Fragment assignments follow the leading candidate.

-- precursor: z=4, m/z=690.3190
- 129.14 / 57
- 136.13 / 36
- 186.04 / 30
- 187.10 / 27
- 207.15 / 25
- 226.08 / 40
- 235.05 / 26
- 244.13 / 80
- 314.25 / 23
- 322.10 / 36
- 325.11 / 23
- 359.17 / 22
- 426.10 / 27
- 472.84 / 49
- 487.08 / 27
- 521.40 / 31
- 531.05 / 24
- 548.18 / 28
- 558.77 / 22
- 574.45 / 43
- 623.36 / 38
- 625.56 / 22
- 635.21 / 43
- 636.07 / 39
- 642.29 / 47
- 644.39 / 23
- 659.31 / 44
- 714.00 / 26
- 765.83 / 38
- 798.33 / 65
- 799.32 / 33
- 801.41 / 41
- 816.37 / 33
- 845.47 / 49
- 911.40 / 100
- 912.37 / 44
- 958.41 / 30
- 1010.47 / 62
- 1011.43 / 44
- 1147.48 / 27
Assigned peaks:
322.10,y(2) +FR
548.18,y(4) +PE
635.21,y(5) +S
798.33,y(6) +Y
911.40,y(7) +L
1010.47,y(8) +V
1147.48,y(9) +H
574.45,y(9)²⁺
765.83,y(13)²⁺
801.41,y(14)²⁺ +A
659.31,b(6)
325.11,b(3)-NH3
426.10,b(4)-NH3
642.29,b(6)-NH3
487.08,b(9)-H3PO4²⁺
314.25,a(3)
226.08,y(3)²⁺ or b(2)-NH3
136.13,immonium Y
799.32,y(6) 13C
912.37,y(7) 13C
1011.43,y(8) 13C
Top candidate: KNVTESPS[+79.9663]FSAGDNPHVLYSPEFR, probability 55%; or KNVTESPSFS[+79.9663]AGDNPHVLYSPEFR, probability 35%; or KNVTES[+79.9663]PSFSAGDNPHVLYSPEFR, probability 5%
The peaks do not settle the modification site.
Neutral mass: 2757.247 Da

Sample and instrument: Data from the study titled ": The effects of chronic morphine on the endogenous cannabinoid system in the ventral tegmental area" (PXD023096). The sample originates from Rattus norvegicus. The sample: strain: Sprague Dawley; material: ventral tegmental area tissue; extract: RIPA lysate, SDS-PAGE in-gel trypsin digest. These spectra were measured on Orbitrap Fusion Lumos. Fragment m/z values are accurate only to about 0.5.